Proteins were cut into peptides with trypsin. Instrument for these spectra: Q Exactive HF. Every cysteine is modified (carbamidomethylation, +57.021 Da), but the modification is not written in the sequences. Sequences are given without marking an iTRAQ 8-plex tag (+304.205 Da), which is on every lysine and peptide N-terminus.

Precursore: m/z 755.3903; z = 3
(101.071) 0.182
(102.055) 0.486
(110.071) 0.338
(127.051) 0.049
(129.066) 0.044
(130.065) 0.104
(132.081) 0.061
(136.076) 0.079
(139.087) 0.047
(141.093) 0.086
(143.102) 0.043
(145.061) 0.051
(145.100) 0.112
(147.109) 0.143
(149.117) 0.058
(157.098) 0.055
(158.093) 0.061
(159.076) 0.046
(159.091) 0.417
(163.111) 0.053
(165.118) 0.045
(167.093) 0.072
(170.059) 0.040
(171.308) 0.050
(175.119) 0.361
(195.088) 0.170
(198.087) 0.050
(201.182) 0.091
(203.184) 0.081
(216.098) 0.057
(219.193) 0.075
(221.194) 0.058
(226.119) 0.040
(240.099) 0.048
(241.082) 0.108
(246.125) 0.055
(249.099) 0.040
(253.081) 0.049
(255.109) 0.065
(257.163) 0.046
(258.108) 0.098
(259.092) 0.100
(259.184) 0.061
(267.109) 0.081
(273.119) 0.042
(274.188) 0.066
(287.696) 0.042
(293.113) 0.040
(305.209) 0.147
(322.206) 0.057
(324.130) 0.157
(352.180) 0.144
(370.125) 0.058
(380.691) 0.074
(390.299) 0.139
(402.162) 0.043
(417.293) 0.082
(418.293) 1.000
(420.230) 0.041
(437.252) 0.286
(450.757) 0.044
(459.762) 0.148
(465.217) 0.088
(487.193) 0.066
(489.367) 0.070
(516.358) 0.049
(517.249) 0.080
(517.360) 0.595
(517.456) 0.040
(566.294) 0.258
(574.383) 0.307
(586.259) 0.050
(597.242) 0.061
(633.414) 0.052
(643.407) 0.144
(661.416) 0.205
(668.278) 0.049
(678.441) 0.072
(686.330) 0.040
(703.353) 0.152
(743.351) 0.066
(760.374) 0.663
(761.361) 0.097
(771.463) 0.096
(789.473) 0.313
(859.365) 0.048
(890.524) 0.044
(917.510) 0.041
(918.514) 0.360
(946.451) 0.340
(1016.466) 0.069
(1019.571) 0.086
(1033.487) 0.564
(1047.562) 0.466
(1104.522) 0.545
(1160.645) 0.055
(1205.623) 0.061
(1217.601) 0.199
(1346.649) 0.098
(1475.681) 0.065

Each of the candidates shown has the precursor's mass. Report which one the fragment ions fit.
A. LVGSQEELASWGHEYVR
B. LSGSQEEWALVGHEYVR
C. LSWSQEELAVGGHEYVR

A fits best. Counting the matched b and y ions gives 23 for A, 9 for B and 9 for C.

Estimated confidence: secure
Peak assignments:
imm(Q)	101.07
imm(E)	102.06
imm(H)	110.07
int(GS-H2O)	127.05
imm(Y)	136.08
int(GS)	145.06
int(VG)	157.10
y1-NH3	158.09
int(AS)	159.08
imm(W)	159.09
int(GH-CO)	167.09
y1	175.12
int(GH)	195.09
int(SQ-H2O)	198.09
int(SQ)	216.10
int(QE-H2O)	240.10
int(EE-H2O)	241.08
int(HE-H2O)	249.10
int(GSQ-H2O)	255.11
y2-NH3	257.16
int(QE)	258.11
int(EE)	259.09
int(HE)	267.11
int(GSQ)	273.12
y2	274.19
int(EY)	293.11
int(GHE)	324.13
y5++	352.18
y6++	380.69
a1	390.30
int(GSQE)	402.16
b1	418.29
y3-NH3	420.23
y3	437.25
y7-NH3++	465.22
int(GHEY)	487.19
a2	489.37
y8++	517.25
b2	517.36
y4	566.29
b3	574.38
b4-H2O	643.41
b4	661.42
y5-NH3	686.33
y5	703.35
y6-NH3	743.35
y6	760.37
b5-H2O	771.46
b5	789.47
a6	890.52
b6	918.51
y7	946.45
y8-NH3	1016.47
a7	1019.57
y8	1033.49
b7	1047.56
y9	1104.52
b8	1160.65
y10	1217.60
y11	1346.65
y12	1475.68